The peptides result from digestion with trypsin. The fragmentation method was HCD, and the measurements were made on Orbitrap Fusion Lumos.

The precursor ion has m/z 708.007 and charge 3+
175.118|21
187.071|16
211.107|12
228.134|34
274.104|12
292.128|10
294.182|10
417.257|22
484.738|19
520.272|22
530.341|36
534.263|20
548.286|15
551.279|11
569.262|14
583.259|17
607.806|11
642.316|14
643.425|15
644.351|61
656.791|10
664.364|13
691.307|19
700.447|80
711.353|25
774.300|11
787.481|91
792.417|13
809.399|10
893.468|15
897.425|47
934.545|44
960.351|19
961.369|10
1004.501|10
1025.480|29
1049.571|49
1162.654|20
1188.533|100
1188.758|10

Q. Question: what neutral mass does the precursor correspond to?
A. 2120.999 Da, where the mass equals 3 times (m/z − 1.00728).

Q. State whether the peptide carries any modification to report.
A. Yes, the peptide has a diglycine remnant of ubiquitin on K18.

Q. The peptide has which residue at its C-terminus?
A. R, arginine.

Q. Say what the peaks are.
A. y1 (175.12); y2 (417.26); y3 (530.34); y4 (643.43); y5 (700.45); y6 (787.48); y7 (934.55); y8 (1049.57); y9 (1162.65); b3 (274.10); b8 (774.30); b10 (960.35); internal GE (187.07); internal FSG (292.13)

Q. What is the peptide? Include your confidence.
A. SGEGQEDAGELDFSGLLK[GG]R 0.99

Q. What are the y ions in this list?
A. y1, y2, y3, y4, y5, y6, y7, y8 and y9.